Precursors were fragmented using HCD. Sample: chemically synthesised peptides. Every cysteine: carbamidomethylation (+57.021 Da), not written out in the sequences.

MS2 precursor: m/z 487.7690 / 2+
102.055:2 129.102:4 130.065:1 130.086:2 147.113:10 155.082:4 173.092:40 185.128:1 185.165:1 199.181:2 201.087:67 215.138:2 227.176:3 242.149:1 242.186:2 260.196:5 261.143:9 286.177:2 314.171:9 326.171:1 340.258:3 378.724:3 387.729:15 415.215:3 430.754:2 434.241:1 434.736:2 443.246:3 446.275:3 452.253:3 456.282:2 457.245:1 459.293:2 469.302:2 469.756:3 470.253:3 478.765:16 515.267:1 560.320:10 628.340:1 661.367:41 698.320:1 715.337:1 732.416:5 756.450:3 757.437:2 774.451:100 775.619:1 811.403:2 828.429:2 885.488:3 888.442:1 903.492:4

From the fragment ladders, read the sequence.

Since the precursor at m/z 487.7690 has charge 2+, its neutral mass is 973.523 Da.

From the C-terminus, the y series, with water plus one proton (19.018) as its origin:
y1 147.113: +128.095 = K
y2 260.196: +113.083 = L/I
y3 446.275: +186.079 = W
y4 560.320: +114.045 = N
y5 661.367: +101.047 = T
y6 774.451: +113.084 = L/I
y7 903.492: +129.041 = E
From: last y ion; to: whole peptide (MH+); difference: 71.04 = A

For the b series, read from the N-terminus and start from a proton (1.007):
b2 201.087: +200.080 = possibly A + E
b3 314.171: +113.084 = L/I
b4 415.215: +101.044 = T
b6 715.337: +300.122 = possibly H + Y, or N + W
b7 828.429: +113.092 = L/I
Interval from the last b ion to the full peptide (MH+ less H2O): 128.09 = K

The matched sequence, AELTNWIK, has a theoretical mass of 973.523 Da. The ladders do not distinguish L from I.

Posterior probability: 99%
Assignments:
102.055  E immonium
129.102  y1-H2O
130.086  y1-NH3
147.113  y1
173.092  a2
201.087  b2
215.138  internal LT
242.186  y2-H2O
260.196  y2
286.177  a3
314.171  b3
378.724  y6-H2O^2
387.729  y6^2
415.215  b4
443.246  y7-H2O^2
446.275  y3
452.253  y7^2
478.765  precursor-H2O^2
560.320  y4
661.367  y5
698.320  b6-NH3
715.337  b6
774.451  y6
811.403  b7-NH3
828.429  b7
885.488  y7-H2O
903.492  y7